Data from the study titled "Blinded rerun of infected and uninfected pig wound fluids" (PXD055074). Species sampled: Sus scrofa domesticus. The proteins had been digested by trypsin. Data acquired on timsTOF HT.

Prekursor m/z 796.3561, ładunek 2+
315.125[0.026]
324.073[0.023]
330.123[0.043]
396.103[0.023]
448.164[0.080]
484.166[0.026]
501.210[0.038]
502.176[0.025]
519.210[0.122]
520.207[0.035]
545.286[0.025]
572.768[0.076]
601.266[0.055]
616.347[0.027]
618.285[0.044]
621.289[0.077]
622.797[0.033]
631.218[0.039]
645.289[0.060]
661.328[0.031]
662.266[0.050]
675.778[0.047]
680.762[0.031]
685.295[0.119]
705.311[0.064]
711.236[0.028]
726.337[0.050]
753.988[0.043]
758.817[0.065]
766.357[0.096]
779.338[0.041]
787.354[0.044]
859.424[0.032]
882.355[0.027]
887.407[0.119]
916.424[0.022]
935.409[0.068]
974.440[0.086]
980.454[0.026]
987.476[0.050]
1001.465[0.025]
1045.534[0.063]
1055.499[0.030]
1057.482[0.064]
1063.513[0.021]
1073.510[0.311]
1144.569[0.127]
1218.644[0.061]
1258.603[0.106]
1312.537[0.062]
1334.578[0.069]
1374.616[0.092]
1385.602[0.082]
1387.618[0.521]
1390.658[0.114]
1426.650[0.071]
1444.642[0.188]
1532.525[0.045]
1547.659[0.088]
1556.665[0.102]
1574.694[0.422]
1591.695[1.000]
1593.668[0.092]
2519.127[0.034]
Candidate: AEEAQKTESVANEGE - firm, 99%
Modified residues: none | Elemental formula: C63H102N18O30 | Calculated monoisotopic mass: 1590.7009 Da | Error: -2.1 ppm | Matched intensity: 57% | Bond coverage: 9 of 14 | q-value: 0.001 | Neutral mass: 1590.698 Da | Order taken from the database: A1-E3, A4-K6, T7-E8
Fragment ions: 330.123: b3; 448.164: y4; 502.176: y5-NH3; 519.210: y5; 572.768: b11(2+); 618.285: y6; 621.289: b12-NH3(2+); 622.797: y12-H2O(2+); 705.311: y7; 787.354: parent-H2O(2+); 887.407: b8; 935.409: y9; 974.440: b9; 1055.499: b10-H2O; 1073.510: b10; 1144.569: b11; 1258.603: b12; 1374.616: y13-NH3; 1387.618: b13; 1426.650: b14-H2O; 1444.642: b14; 1591.695: parent